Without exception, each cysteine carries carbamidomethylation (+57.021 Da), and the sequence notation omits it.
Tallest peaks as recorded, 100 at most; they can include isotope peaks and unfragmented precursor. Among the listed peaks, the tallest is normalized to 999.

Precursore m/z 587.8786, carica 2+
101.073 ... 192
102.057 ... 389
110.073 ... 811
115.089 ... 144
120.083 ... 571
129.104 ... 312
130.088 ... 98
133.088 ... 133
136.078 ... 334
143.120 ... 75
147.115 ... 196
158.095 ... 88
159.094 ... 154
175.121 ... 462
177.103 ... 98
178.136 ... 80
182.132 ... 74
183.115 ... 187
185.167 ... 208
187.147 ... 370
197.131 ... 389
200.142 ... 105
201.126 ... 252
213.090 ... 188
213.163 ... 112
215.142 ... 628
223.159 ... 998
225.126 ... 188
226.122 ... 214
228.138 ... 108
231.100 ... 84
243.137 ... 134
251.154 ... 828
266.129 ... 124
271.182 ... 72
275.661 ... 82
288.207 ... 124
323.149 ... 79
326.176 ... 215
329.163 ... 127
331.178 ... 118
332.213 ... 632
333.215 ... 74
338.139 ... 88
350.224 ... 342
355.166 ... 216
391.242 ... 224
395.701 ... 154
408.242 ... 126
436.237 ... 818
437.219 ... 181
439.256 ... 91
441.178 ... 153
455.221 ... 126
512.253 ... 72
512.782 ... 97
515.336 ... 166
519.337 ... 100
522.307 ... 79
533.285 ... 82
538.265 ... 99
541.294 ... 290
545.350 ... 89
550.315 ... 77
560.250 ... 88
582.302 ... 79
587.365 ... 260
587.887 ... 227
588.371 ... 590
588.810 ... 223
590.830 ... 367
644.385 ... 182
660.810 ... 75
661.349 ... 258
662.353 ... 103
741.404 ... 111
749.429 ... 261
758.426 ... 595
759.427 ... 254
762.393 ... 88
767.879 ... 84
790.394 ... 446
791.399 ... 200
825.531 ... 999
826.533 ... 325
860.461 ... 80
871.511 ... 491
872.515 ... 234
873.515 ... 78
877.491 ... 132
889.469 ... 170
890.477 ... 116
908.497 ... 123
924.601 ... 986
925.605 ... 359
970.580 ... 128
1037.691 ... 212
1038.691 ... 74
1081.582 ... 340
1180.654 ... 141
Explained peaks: y1+ (175.121), y7+ (825.531), y8+ (924.601), y9+ (1037.691), b2+ (251.154), b3+ (350.224), y1-NH3+ (158.095), b3-H2O+ (332.213), a2+ (223.159), internal PVE (326.176), imm(E) (102.057), imm(H) (110.073), b3-H2O+ 13C (333.215), y7+ 13C (826.533), y8+ 13C (925.605), y9+ 13C (1038.691)
Best hit: HIVPVELIVR (0.90)
Monoisotopic mass: 1173.7234 Da
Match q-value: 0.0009
Neutral mass: 1173.743 Da
Residues whose order the peaks leave open: P4-V9
Apparently also in the isolation window: HQGLPQEVLNENLLR, charge 3, m/z 587.33; its peaks: b2+ (266.129), y2+ (288.207), b3+ (323.149), b4+ (436.237), y4+ (515.336), y5+ (644.385), b6+ (661.349), y6+ (758.426), b7+ (790.394), y7+ (871.511), b8+ (889.469), y8+ (970.580)

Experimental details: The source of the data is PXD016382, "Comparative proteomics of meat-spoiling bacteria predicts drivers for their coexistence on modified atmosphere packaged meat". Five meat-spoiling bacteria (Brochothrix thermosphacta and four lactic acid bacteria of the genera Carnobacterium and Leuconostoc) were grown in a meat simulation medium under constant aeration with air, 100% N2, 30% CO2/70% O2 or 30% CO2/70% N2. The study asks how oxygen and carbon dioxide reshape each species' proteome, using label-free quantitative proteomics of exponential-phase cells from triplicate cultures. Conditions of this sample: material: bacterial cells; medium: meat simulation medium; time: exponential growth phase. Enzyme used for proteolysis: trypsin. Tandem mass spectra were obtained on Q Exactive HF-X by means of HCD fragmentation.